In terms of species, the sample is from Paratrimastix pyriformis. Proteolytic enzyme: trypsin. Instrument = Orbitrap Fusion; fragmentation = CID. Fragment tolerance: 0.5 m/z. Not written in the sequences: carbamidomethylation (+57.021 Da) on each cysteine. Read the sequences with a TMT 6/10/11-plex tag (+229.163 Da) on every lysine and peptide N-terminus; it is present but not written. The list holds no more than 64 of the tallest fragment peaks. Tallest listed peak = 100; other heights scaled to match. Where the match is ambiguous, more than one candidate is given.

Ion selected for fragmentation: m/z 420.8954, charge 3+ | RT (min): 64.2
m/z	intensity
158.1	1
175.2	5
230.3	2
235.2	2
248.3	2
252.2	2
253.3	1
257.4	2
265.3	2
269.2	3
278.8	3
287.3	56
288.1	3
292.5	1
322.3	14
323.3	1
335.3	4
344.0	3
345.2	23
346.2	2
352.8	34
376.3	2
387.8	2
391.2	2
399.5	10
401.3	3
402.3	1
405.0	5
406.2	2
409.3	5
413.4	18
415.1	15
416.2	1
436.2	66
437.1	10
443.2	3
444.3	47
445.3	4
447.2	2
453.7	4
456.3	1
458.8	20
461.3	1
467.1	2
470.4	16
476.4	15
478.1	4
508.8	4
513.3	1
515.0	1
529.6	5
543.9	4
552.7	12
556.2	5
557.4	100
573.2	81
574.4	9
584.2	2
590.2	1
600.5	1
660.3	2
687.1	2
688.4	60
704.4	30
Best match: DVIMHNFR, 0.99
Modified residues: only the fixed ones; Molecular formula: C53[13C]4H90N15[15N]O14S; Monoisotopic mass: 1259.6648 Da; Bond coverage: 7 of 7; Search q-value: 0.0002; Species: Paratrimastix pyriformis
Peak identities: 175.2 (y1), 287.3 (y4++), 322.3 (y2), 345.2 (b1), 352.8 (y5++), 409.3 (y6++), 413.4 (b5++), 415.1 (parent-H2O+++), 436.2 (y3), 437.1 (y3 isotope), 444.3 (b2), 445.3 (b2 isotope), 458.8 (y7++), 470.4 (b6++), 543.9 (b7++), 557.4 (b3), 573.2 (y4), 574.4 (y4 isotope), 688.4 (b4), 704.4 (y5)